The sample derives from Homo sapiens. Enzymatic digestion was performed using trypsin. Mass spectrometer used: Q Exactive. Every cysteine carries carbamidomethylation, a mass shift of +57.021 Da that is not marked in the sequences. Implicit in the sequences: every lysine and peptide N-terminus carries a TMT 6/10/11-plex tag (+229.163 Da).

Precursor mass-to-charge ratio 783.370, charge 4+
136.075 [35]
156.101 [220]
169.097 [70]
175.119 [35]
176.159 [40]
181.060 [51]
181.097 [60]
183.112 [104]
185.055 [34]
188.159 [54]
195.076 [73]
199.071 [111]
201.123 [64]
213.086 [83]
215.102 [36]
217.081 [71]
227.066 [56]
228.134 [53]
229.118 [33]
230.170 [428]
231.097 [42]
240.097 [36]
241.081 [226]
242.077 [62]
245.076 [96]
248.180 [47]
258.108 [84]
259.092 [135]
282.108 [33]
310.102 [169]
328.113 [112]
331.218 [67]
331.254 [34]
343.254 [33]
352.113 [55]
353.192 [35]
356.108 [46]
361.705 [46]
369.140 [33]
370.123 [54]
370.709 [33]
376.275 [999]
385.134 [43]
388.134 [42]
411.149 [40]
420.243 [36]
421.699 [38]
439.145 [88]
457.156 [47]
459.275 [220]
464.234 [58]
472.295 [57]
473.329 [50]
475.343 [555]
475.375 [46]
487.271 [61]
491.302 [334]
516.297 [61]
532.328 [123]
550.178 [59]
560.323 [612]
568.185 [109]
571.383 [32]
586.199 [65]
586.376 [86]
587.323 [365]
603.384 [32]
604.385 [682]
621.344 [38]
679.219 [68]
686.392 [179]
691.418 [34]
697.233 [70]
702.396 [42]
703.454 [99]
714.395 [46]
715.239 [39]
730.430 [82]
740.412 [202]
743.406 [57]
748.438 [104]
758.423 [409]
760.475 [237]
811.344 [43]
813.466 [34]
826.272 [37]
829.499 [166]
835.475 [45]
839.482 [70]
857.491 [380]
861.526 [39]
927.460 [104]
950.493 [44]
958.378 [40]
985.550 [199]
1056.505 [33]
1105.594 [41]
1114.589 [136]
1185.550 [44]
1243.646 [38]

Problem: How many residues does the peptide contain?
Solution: Length: 23 residues.

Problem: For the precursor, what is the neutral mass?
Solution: Take the m/z, subtract 1.00728, multiply what remains by 4, and you get 3129.451 Da.

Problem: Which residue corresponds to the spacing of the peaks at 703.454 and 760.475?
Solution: The observed gap, 57.021, agrees with the residue mass of glycine (G), 57.021.

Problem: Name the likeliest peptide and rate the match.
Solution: TQTPTVQEES(+79.97)EEEEVDETGVEVK 0.98

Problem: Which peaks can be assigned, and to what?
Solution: 376.28 y1; 475.34 y2; 604.39 y3; 703.45 y4; 760.48 y5; 861.53 y6; 1105.59 y8; 331.22 b1; 459.28 b2; 560.32 b3; 758.42 b5; 857.49 b6; 985.55 b7; 1114.59 b8; 1243.65 b9; 586.38 y3-18; 487.27 y7-17^2; 740.41 b5-18; 839.48 b6-18; 532.33 a3; 730.43 a5; 829.50 a6; 183.11 internal TV-18; 201.12 internal TV; 213.09 internal ET-18; 215.10 internal VD; 217.08 internal DE-28; 227.07 internal DE-18; 228.13 internal VQ; 229.12 internal EV; 231.10 internal ET; 240.10 internal QE-18; 241.08 internal EE-18; 245.08 internal DE; 258.11 internal QE; 259.09 internal EE; 370.12 internal EEE-18; 388.13 internal EEE; 230.17 intact tag

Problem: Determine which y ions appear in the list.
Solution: y1, y2, y3, y4, y5, y6 and y8.

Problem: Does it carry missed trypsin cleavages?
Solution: Missed sites: 0.

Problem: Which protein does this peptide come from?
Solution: Nascent polypeptide-associated complex subunit alpha (NACA, Q13765), residues 157 to 179; it is shared, with other genes numbering 1.

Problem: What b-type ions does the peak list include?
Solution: b1, b2, b3, b5, b6, b7, b8 and b9.